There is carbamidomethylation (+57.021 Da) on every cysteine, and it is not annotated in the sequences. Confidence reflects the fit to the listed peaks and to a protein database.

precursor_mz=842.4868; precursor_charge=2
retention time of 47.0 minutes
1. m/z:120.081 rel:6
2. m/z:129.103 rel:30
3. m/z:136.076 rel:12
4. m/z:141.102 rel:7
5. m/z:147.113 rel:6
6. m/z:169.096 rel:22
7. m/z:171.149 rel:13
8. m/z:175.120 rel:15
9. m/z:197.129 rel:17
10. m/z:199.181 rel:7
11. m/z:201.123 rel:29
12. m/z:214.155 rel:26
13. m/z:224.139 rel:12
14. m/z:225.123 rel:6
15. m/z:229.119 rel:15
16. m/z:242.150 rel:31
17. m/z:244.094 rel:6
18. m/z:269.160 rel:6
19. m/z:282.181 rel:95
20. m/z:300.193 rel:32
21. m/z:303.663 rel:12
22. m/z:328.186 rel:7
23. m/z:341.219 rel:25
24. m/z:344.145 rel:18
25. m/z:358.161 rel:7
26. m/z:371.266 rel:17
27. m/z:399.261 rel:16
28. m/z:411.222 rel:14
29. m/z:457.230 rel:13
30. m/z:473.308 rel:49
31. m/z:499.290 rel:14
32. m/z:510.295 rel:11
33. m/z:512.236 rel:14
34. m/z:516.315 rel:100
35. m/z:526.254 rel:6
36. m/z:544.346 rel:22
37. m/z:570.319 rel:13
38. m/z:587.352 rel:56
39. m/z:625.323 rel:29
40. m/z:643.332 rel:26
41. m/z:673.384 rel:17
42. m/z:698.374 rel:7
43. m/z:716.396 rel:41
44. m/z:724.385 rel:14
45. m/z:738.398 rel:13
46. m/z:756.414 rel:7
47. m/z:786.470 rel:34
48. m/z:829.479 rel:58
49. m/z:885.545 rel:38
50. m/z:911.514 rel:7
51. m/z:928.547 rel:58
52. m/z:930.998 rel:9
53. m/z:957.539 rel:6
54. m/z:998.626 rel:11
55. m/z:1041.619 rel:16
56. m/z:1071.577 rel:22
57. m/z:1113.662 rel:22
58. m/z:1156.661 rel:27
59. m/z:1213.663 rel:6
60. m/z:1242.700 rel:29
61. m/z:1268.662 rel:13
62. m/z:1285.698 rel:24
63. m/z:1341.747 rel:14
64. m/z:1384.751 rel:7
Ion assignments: 147.113: y1 +K | 516.315: y4 +PK(carb)T | 587.352: y5 +A | 716.396: y6 +E | 829.479: y7 +L | 928.547: y8 +V | 1041.619: y9 +I | 1156.661: y10 +D | 1285.698: y11 +E | 201.123: b2 +LS | 300.193: b3 +V | 399.261: b4 +V | 643.332: b6 +ED | 756.414: b7 +I | 129.103: y1-H2O | 499.290: y4-NH3 | 570.319: y5-NH3 | 911.514: y8-NH3 | 1268.662: y11-NH3 | 282.181: b3-H2O | 510.295: b5-H2O | 625.323: b6-H2O | 738.398: b7-H2O | 371.266: a4 | 141.102: internal AP-CO | 169.096: internal AP | 229.119: internal VE | 269.160: internal PK(carb) | 328.186: internal VVE | 344.145: internal VED | 358.161: internal EDI | 411.222: internal LEAP | 457.230: internal VEDI
Proposed sequence: LSVVEDIVLEAPK(carb)TK [highly likely, 90%]
Theoretical neutral mass: 1682.9455 Da
Share of listed intensity explained: 62%
Protein match: Large ribosomal subunit protein uL4 (rplD, A0A103QPZ1)
Observed mass: 1682.959 Da

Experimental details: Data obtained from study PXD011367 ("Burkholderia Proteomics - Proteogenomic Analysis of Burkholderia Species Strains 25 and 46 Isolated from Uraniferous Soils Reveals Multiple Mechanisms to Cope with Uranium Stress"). The biological source of the sample is Burkholderia sp. H5.7(2011). The sample: strain: SRS-46; genome: SAMN08567954; material: cells; treatment: uranyl nitrate; dose: 1000 µM uranium; time: 1 day; medium: 4 M medium with 0.04% yeast extract. Proteins were digested with trypsin. MS/MS acquired on Q Exactive.